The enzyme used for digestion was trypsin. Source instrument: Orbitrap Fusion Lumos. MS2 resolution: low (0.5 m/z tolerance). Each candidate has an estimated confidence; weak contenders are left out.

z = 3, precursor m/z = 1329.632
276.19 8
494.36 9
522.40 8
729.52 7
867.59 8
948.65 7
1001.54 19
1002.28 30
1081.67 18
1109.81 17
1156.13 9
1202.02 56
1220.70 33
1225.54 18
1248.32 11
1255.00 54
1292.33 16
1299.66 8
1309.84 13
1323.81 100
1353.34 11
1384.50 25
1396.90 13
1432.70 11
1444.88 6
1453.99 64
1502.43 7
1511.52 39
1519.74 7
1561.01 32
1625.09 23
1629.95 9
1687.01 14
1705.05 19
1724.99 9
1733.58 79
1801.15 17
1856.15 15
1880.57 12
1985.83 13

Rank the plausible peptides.
1. IISAHGC(cam)KVDNSSLTGESEPQTRSPDFTNENPLETR - 0.99

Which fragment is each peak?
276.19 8 y_2
494.36 9 a_5
522.40 8 b_5
729.52 7 y_6
867.59 8 b_8
948.65 7 b_9-H2O
1001.54 19 y_17++
1002.28 30 none
1081.67 18 b_10
1109.81 17 y_19++
1156.13 9 y_31+++
1202.02 56 y_32+++
1220.70 33 y_10
1225.54 18 y_33+++ or b_23-H2O++
1248.32 11 none
1255.00 54 none
1292.33 16 y_35+++
1299.66 8 none
1309.84 13 y_23++
1323.81 100 precursor-H2O+++
1353.34 11 y_24++
1384.50 25 b_26++
1396.90 13 y_25++
1432.70 11 y_12
1444.88 6 y_26-H2O++
1453.99 64 y_26++
1502.43 7 y_27-H2O++
1511.52 39 y_27++
1519.74 7 y_13
1561.01 32 y_28++
1625.09 23 y_29++
1629.95 9 b_30++
1687.01 14 b_31++
1705.05 19 y_30++
1724.99 9 none
1733.58 79 y_31++
1801.15 17 none
1856.15 15 b_34++
1880.57 12 none
1985.83 13 b_19